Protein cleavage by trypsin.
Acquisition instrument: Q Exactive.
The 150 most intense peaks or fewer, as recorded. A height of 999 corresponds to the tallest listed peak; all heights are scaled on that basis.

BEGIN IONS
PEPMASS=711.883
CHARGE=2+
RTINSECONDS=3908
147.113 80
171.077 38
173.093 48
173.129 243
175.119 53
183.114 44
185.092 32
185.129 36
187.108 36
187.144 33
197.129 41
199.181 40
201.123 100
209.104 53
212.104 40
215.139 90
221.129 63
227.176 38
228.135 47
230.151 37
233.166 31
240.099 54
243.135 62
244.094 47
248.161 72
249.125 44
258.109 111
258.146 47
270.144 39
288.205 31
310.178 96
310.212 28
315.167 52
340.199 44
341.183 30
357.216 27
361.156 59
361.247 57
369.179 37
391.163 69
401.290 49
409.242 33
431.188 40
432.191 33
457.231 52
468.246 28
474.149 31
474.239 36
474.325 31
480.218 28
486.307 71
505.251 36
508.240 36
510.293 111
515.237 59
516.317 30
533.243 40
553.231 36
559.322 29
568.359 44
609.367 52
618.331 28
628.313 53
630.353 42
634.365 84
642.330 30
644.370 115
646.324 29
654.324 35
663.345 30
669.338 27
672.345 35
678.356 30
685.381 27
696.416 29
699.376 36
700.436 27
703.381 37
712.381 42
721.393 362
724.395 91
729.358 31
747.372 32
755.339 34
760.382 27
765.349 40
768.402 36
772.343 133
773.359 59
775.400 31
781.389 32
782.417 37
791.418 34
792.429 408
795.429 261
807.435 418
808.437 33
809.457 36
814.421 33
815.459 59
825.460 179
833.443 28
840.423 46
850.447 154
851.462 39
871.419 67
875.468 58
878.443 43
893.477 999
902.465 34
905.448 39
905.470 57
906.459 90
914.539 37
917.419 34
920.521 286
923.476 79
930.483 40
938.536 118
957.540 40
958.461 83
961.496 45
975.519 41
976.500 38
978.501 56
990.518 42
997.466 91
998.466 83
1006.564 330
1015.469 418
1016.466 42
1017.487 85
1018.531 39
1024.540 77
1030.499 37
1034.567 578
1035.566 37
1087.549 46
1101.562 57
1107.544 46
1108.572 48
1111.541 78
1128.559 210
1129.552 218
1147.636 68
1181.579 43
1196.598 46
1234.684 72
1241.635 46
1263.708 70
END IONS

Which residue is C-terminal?
The residue is arginine (R).

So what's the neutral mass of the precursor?
First m/z − 1.00728, then × 2: 1421.751 Da.

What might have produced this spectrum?
1. TSSINLYQDLLR	very high, 99%

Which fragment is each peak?
mz,ion
1034.567,y8
807.435,y6
920.521,y7
644.370,y5
258.109,b3-H2O
1234.684,y10
1147.636,y9
175.119,y1
401.290,y3
171.077,b2-H2O
703.381,parent-NH3^2
1035.566,y8 iso1
808.437,y6 iso1
288.205,y2
516.317,y4

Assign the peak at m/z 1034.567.
You are looking at y8 at m/z 1034.567, which corresponds to the last 8 residues (NLYQDLLR), charge 1+.

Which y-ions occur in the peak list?
y1, y2, y3, y4, y5, y6, y7, y8, y9 and y10.